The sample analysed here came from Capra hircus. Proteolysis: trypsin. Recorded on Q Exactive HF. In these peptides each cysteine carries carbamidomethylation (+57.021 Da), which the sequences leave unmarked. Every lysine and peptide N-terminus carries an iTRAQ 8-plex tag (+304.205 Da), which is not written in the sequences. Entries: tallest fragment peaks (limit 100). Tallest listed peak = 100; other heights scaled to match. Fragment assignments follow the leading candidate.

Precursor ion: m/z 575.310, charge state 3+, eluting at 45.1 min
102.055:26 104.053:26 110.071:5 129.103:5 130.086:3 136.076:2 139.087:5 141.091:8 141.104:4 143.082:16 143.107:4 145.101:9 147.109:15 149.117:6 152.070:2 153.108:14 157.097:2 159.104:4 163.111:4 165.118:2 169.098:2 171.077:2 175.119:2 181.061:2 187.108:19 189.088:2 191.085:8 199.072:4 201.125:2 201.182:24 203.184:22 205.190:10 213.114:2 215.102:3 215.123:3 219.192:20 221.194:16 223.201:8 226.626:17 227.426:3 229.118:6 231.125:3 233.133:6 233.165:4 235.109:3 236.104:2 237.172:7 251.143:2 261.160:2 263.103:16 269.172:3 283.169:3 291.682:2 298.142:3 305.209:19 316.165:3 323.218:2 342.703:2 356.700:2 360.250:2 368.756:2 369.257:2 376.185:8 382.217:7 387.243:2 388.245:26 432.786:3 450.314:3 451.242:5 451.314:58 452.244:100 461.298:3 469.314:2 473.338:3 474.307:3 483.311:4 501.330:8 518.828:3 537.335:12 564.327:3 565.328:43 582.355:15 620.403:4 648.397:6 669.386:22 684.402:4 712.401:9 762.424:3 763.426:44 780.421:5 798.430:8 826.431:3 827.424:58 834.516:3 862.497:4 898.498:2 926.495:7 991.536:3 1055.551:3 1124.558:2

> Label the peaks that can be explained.
451.31 (y1), 582.36 (y2), 291.68 (y2^2+), 669.39 (y3), 798.43 (y4), 452.24 (b1), 565.33 (b2), 712.40 (b3), 827.42 (b4), 926.50 (b5), 283.17 (y2-NH3^2+), 780.42 (y4-H2O), 501.33 (b2-CH4SO), 648.40 (b3-CH4SO), 763.43 (b4-CH4SO), 862.50 (b5-CH4SO), 991.54 (b6-CH4SO), 1124.56 (b7-H2O), 537.34 (a2), 684.40 (a3), 898.50 (a5), 187.11 (internal DV-CO), 201.13 (internal VE-CO), 215.10 (internal DV), 229.12 (internal VE), 233.17 (internal IF-CO), 261.16 (internal IF), 263.10 (internal FD), 376.19 (internal IFD), 102.06 (imm E), 104.05 (imm M), 305.21 (tag ion)

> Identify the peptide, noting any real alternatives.
1. M[Oxidation]IFDVESMK	very strong, 99%

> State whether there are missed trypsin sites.
None were missed.

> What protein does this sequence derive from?
Poly [ADP-ribose] polymerase (PARP1, A0A452F3P4), residues 677 to 685; number of other genes with the same peptide: 2.

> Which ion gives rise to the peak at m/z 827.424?
The m/z 827.424 peak is b4, meaning the first 4 residues (MIFD), charge 1+.

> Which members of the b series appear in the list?
b1, b2, b3, b4 and b5.